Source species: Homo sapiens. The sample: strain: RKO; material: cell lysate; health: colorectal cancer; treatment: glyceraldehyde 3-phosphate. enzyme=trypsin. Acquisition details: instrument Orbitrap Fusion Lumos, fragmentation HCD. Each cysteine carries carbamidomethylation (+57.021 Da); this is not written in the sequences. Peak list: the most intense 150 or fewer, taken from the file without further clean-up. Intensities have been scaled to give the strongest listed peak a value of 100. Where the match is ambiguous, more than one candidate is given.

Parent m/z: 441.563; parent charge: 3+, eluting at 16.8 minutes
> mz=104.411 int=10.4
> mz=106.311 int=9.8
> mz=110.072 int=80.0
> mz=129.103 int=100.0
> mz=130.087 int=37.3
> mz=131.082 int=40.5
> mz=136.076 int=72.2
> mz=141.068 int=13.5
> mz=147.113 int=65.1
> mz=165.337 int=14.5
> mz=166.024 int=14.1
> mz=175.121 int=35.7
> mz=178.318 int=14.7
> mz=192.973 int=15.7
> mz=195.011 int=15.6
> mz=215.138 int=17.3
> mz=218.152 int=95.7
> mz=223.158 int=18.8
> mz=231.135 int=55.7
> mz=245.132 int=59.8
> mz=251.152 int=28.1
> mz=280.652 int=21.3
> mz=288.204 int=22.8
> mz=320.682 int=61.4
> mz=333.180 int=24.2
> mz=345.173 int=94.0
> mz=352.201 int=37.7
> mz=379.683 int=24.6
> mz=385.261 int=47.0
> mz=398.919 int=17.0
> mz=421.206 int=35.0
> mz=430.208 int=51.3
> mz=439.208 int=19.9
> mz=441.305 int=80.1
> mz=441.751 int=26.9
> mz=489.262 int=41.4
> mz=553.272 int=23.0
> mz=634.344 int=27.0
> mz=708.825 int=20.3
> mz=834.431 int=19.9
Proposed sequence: HLTHAQ(+0.98)STLDAK
Chance of being right: 99%
Alternative assignments: none found
PTMs: deamidation on Q6; Monoisotopic mass: 1321.6626 Da; Matched intensity: 58%; Backbone bonds with an ion: 9 of 11; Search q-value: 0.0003; From protein: 3-beta-hydroxysteroid-Delta(8),Delta(7)-isomerase (EBP, Q15125); Observed mass: 1321.667 Da
Ion assignments:
- 147.113: y1
- 218.152: y2
- 333.180: y3
- 634.344: y6
- 834.431: y8
- 251.152: b2
- 352.201: b3
- 489.262: b4
- 245.132: b4(2+)
- 280.652: b5(2+)
- 345.173: b6(2+)
- 439.208: b8(2+)
- 553.272: b10(2+)
- 129.103: y1-H2O
- 130.087: y1-NH3
- 379.683: b7-H2O(2+)
- 430.208: b8-H2O(2+)
- 223.158: a2
- 110.072: immonium H